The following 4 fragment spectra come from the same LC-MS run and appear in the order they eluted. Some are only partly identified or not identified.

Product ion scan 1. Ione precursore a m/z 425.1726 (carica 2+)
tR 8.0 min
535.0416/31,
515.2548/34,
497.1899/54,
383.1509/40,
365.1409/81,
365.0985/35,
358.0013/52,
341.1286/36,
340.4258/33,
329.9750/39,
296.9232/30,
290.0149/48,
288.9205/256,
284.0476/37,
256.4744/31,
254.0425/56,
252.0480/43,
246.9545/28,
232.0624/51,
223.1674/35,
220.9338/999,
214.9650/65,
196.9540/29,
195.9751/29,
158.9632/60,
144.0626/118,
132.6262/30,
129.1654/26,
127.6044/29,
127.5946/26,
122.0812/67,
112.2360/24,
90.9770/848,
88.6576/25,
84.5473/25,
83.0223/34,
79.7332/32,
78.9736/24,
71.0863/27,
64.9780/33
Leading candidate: unidentified

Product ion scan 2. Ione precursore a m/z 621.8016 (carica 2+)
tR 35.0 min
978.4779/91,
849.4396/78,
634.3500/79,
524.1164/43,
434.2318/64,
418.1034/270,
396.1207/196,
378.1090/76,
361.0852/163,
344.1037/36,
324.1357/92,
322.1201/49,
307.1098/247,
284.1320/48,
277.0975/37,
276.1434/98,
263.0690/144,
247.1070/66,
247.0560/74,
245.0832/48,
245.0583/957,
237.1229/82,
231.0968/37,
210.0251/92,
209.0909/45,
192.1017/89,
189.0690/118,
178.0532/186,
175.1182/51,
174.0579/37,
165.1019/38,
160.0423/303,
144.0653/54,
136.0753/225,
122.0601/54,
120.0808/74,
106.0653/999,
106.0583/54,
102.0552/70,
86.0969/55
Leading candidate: YTESQTVATSR
Reliability: fairly confident
Peaks accounted for: 175.1182 -> y(1)+ | 434.2318 -> y(4)+ | 634.3500 -> y(6)+ | 849.4396 -> y(8)+ | 978.4779 -> y(9)+ | 247.1070 -> b(2)-H2O+ | 237.1229 -> a(2)+ | 102.0552 -> immonium E | 136.0753 -> immonium Y

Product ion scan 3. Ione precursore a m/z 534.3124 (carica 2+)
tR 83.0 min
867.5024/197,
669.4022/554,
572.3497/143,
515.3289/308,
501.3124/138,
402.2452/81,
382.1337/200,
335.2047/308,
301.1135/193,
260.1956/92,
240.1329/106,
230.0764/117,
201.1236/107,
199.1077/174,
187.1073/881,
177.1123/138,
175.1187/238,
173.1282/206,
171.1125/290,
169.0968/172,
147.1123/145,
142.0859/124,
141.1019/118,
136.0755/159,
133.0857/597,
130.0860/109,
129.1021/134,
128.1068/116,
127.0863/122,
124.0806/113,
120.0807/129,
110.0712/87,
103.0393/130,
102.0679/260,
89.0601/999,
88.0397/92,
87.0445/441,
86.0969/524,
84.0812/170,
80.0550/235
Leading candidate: VTPTPAALAAR
Reliability: confident
Peaks accounted for: 175.1187 -> y(1)+ | 501.3124 -> y(5)+ | 572.3497 -> y(6)+ | 669.4022 -> y(7)+ | 335.2047 -> y(7)++ | 867.5024 -> y(9)+ | 201.1236 -> b(2)+ | 173.1282 -> a(2)+ | 240.1329 -> int(PAA) | 86.0969 -> immonium L/I

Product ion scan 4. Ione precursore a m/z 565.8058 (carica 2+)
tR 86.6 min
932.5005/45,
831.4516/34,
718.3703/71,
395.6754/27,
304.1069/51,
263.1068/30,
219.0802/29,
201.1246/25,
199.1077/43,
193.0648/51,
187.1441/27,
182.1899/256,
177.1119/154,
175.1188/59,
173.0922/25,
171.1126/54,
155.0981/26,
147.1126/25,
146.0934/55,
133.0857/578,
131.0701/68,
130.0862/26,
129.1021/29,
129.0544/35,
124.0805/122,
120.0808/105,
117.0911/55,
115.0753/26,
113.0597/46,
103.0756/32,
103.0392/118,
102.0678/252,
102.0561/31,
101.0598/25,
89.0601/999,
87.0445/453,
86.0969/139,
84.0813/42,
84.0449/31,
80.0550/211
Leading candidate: TPTLSVELDR
Reliability: fairly confident
Peaks accounted for: 175.1188 -> y(1)+ | 718.3703 -> y(6)+ | 831.4516 -> y(7)+ | 932.5005 -> y(8)+ | 199.1077 -> b(2)+ | 171.1126 -> a(2)+ | 84.0449 -> immonium E-H2O | 86.0969 -> immonium L/I | 102.0561 -> immonium E

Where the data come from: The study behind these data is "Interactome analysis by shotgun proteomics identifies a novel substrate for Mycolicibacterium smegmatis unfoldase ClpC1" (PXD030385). Derived from Mycolicibacterium smegmatis MC2 155. Sample details: strain: MC2155; treatment: anti-FLAG co-immunoprecipitation. Digestion of the proteins employed trypsin. The instrument used was Q Exactive.